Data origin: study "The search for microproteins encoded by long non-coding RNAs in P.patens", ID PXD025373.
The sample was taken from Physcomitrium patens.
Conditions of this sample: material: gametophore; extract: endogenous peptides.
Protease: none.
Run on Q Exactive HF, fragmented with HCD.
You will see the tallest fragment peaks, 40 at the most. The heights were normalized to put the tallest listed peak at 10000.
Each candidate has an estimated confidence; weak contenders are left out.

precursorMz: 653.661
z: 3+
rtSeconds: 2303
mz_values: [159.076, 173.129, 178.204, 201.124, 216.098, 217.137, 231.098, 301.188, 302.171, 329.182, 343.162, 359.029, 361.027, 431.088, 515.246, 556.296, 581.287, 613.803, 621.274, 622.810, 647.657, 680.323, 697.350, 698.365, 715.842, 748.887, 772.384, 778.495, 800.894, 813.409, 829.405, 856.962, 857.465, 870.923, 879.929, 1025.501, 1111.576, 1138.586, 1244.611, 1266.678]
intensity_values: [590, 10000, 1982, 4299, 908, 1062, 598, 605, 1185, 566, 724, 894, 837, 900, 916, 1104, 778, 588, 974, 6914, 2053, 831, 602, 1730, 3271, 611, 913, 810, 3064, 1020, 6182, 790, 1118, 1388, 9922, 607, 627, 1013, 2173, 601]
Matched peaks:
* 621.274 = y5
* 1244.611 = y10
* 622.810 = y10^2
* 680.323 = y11^2 +D
* 715.842 = y12^2 +A
* 772.384 = y13^2 +L
* 800.894 = y14^2 +G
* 829.405 = y15^2 +G
* 879.929 = y16^2 +T
* 201.124 = b2 +SL
* 302.171 = b3 +T
* 613.803 = y10-H2O^2
* 870.923 = y16-H2O^2
* 697.350 = b8-H2O
* 173.129 = a2
* 647.657 = precursor-H2O^3
* 159.076 = internal TG
* 216.098 = internal TGG
* 231.098 = internal ET
* 329.182 = internal LTGG
Likeliest peptide: SLTGGLADPQREIKETED 0.90
Calculated monoisotopic mass: 1957.9593 Da
Bond coverage: 8 of 17
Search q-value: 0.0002
Species: Physcomitrium patens
Observed mass: 1957.961 Da